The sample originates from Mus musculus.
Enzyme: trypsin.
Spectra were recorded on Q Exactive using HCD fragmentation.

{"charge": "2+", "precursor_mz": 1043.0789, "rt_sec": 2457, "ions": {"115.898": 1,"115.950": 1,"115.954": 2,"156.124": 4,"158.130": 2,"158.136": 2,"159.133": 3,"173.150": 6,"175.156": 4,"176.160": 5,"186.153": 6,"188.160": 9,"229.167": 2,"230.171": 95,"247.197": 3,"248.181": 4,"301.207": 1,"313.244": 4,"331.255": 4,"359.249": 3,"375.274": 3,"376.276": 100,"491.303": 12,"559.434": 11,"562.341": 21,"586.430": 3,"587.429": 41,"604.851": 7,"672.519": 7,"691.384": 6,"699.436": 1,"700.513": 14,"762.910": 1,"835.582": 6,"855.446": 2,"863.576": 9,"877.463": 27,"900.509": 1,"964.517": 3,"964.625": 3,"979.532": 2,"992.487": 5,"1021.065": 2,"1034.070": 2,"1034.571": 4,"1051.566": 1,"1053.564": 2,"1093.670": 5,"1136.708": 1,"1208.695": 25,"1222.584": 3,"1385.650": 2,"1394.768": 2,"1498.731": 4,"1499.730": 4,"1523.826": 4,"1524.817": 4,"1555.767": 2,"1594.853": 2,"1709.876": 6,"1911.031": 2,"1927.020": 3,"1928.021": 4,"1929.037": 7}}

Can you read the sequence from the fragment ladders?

The precursor ion at m/z 1043.0789 carries charge 2+, so its neutral mass is 2084.143 Da.

Take water plus a proton (19.018) as the start and read the y series from the C-terminus:
y1 376.276: +357.258 = K(+229.16)
y2 491.303: +115.027 = D
y3 562.341: +71.038 = A
y4 691.384: +129.043 = E
y5 877.463: +186.079 = W
y6 992.487: +115.024 = D
y8 1222.584: +230.097 = possibly E + T, or M + V
y9 1385.650: +163.066 = Y
y10 1498.731: +113.081 = L/I
Beyond the last y ion, up to the whole peptide (MH+): 586.42 = K(+229.16) with the terminal +229.16

b series, read from the N-terminus, starting from a proton (1.007):
b1 587.429: +586.422 = K(+229.16) with the terminal +229.16
b2 700.513: +113.084 = L/I
b3 863.576: +163.063 = Y
b4 964.625: +101.049 = T
b5 1093.670: +129.045 = E
b6 1208.695: +115.025 = D
b7 1394.768: +186.073 = W
b8 1523.826: +129.058 = E
b9 1594.853: +71.027 = A
b10 1709.876: +115.023 = D
Last b ion to MH+ minus water: 357.26 = K(+229.16)

Peptide matched to the spectrum: [TMT6plex]-K[TMT6plex]LYTEDWEADK[TMT6plex], computed mass 2084.140 Da. These steps cannot tell L from I.

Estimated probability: 0.99
Explained peaks: 230.171: intact tag, 359.249: y1-NH3, 376.276: y1, 491.303: y2, 559.434: a1, 562.341: y3, 587.429: b1, 604.851: b6^2+, 672.519: a2, 691.384: y4, 700.513: b2, 835.582: a3, 855.446: b10^2+, 863.576: b3, 877.463: y5, 964.625: b4, 992.487: y6, 1034.070: parent-H2O^2+, 1034.571: parent-NH3^2+, 1093.670: b5, 1208.695: b6, 1222.584: y8, 1385.650: y9, 1394.768: b7, 1498.731: y10, 1499.730: y10 iso1, 1523.826: b8, 1524.817: b8 iso1, 1594.853: b9, 1709.876: b10